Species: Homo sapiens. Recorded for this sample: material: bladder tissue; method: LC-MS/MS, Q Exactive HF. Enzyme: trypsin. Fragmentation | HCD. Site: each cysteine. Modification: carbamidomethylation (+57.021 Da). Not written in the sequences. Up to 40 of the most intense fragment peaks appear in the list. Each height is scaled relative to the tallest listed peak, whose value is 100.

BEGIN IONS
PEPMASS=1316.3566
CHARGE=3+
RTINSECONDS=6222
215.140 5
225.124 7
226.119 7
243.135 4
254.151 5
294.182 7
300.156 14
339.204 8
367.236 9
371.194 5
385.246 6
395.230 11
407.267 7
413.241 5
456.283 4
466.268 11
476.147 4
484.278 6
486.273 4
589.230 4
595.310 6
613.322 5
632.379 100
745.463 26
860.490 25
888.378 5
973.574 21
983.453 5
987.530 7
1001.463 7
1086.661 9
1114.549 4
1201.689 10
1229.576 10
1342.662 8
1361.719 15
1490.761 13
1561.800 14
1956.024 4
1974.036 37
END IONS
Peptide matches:
  (ac)-FVQSCIDWNREVLKRELGLAECDIIDIPQLFK (confidence 0.90)
PTMs: acetylation on the N-terminus
Formula: C177H280N46O52S2
Share of listed intensity explained: 67%
Bond coverage: 11 of 31
From protein: Protein-arginine deiminase type-3 (PADI3, Q9ULW8)
Explained peaks: 215.14: internal EL-CO | 225.12: internal EL-H2O | 226.12: internal PQ | 243.14: internal EL | 294.18: y2 | 300.16: internal ELG | 339.20: internal IPQ | 371.19: internal GLAE | 407.27: y3 | 413.24: internal ELGL | 476.15: internal AECD | 486.27: internal PQLF | 632.38: y5 | 745.46: y6 | 860.49: y7 | 973.57: y8 | 1086.66: y9 | 1201.69: y10 | 1361.72: y11 | 1490.76: y12 | 1561.80: y13